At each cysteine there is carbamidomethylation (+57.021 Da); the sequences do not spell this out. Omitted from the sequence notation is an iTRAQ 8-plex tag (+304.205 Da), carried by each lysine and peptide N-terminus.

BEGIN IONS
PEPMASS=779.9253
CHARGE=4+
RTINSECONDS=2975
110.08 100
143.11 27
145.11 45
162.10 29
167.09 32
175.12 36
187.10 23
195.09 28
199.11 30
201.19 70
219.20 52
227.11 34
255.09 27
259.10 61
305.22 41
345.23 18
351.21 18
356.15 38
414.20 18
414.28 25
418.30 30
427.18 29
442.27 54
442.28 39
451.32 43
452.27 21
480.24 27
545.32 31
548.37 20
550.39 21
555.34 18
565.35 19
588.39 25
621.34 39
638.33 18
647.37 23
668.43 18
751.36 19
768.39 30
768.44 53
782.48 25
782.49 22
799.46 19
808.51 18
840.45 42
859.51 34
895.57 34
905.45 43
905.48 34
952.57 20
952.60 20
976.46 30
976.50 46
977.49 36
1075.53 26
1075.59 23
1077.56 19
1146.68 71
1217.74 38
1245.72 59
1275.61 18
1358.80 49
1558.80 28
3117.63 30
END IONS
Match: HILNLGHGVLVGTPEEAVAHFFEVAR
Reliability: high
Lower-ranked matches: n/a
Modified residues: only the fixed ones; Formula: C136[13C]7H222N39[15N]O38; Precursor mass error: -4.9 ppm; Share of listed intensity explained: 37%; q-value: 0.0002; Precursor neutral mass: 3115.672 Da
Assignments:
- y1, 175.12
- y3, 345.23
- int PEE, 356.15
- a1, 414.28
- int PEEA, 427.18
- b1, 442.27
- y8-NH3++, 480.24
- b7++, 545.32
- y5, 621.34
- y11++, 638.33
- b3, 668.43
- y13++, 751.36
- y6, 768.39
- b4, 782.48
- b5, 895.57
- y7, 905.48
- b6, 952.60
- y8, 976.50
- y9, 1075.59
- b8, 1146.68
- a9, 1217.74
- b9, 1245.72
- b10, 1358.80

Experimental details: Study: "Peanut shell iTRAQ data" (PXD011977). Organism of origin: Arachis hypogaea. Experimental condition: run type: fraction series; material: shell; extract: high-pH reversed-phase peptide fraction; itraq channels: mixed treatment conditions. Proteolysis was carried out with trypsin. Instrument for these spectra: TripleTOF 5600.